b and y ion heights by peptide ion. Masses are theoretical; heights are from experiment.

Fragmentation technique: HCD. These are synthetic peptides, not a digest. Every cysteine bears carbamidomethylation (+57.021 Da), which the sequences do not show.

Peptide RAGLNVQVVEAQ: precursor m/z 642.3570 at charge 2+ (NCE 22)
147.08=93 "y1"; 218.11=100 "y2"; 347.16=44 "y3"; 370.21=8 "b7(2+)"; 398.25=5 "b4"
419.75=41 "b8(2+)"; 446.22=40 "y4"; 469.28=64 "b9(2+)"; 512.29=6 "b5"; 533.80=97 "b10(2+)"
545.29=12 "y5"; 569.32=48 "b11(2+)"; 611.36=22 "b6"; 673.35=10 "y6"; 739.42=35 "b7"
838.49=75 "b8"; 937.56=90 "b9"; 1066.60=94 "b10"; 1137.64=88 "b11"

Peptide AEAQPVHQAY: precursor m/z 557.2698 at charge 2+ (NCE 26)
182.08=12 "y1"; 201.09=65 "b2"; 253.12=3 "y2"; 272.12=21 "b3"; 357.68=5 "y6(2+)"
381.18=2 "y3"; 400.18=23 "b4"; 421.71=2 "y7(2+)"; 431.21=4 "b8(2+)"; 457.23=7 "y8(2+)"
466.73=10 "b9(2+)"; 518.24=15 "y4"; 521.75=2 "y9(2+)"; 596.30=2 "b6"; 617.30=2 "y5"
714.36=100 "y6"; 733.36=3 "b7"; 842.42=6 "y7"; 861.42=3 "b8"; 913.45=25 "y8"
932.46=7 "b9"

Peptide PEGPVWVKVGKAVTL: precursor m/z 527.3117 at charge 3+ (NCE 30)
132.10=95 "y1"; 227.10=65 "b2"; 233.15=80 "y2"; 284.12=30 "b3"; 408.27=15 "y8(2+)"
480.25=45 "b5"; 496.78=15 "b9(2+)"; 550.84=20 "y10(2+)"; 588.37=40 "y6"; 624.86=25 "b12(2+)"
648.91=20 "y12(2+)"; 666.32=65 "b6"; 674.39=30 "b13(2+)"; 677.42=100 "y13(2+)"; 687.44=50 "y7"
724.92=15 "b14(2+)"; 741.94=55 "y14(2+)"; 765.39=35 "b7"; 815.53=60 "y8"; 914.60=15 "y9"
1100.68=10 "y10"

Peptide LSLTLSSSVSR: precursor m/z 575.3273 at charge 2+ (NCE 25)
175.12=3 "y1"; 201.12=24 "b2"; 262.15=7 "y2"; 314.21=5 "b3"; 361.22=6 "y3"
368.20=1 "y7(2+)"; 415.26=28 "b4"; 418.73=3 "y8(2+)"; 448.25=16 "y4"; 475.27=29 "y9(2+)"
518.79=2 "y10(2+)"; 528.34=10 "b5"; 535.28=28 "y5"; 615.37=3 "b6"; 622.32=100 "y6"
735.40=61 "y7"; 836.45=75 "y8"; 949.53=28 "y9"; 1036.56=17 "y10"

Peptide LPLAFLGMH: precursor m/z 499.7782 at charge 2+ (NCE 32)
156.08=54 "y1"; 211.14=67 "b2"; 287.12=14 "y2"; 324.23=9 "b3"; 344.14=31 "y3"
395.27=4 "b4"; 443.24=99 "y8(2+)"; 457.22=27 "y4"; 604.29=41 "y5"; 675.33=100 "y6"
788.41=70 "y7"

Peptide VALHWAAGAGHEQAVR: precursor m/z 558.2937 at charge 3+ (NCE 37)
171.11=39 "b2"; 175.12=47 "y1"; 274.19=6 "y2"; 304.17=6 "b5(2+)"; 345.22=18 "y3"
370.20=43 "y6(2+)"; 398.71=29 "y7(2+)"; 421.26=22 "b4"; 434.23=6 "y8(2+)"; 462.74=31 "y9(2+)"
473.28=59 "y4"; 498.25=63 "y10(2+)"; 533.77=47 "y11(2+)"; 602.33=100 "y5"; 607.34=4 "b5"
626.81=31 "y12(2+)"; 678.37=6 "b6"; 695.34=20 "y13(2+)"; 739.38=22 "y6"; 749.41=4 "b7"
796.41=49 "y7"; 806.43=6 "b8"; 867.44=12 "y8"; 924.46=47 "y9"; 934.49=18 "b10"
995.50=63 "y10"; 1066.54=63 "y11"; 1252.62=24 "y12"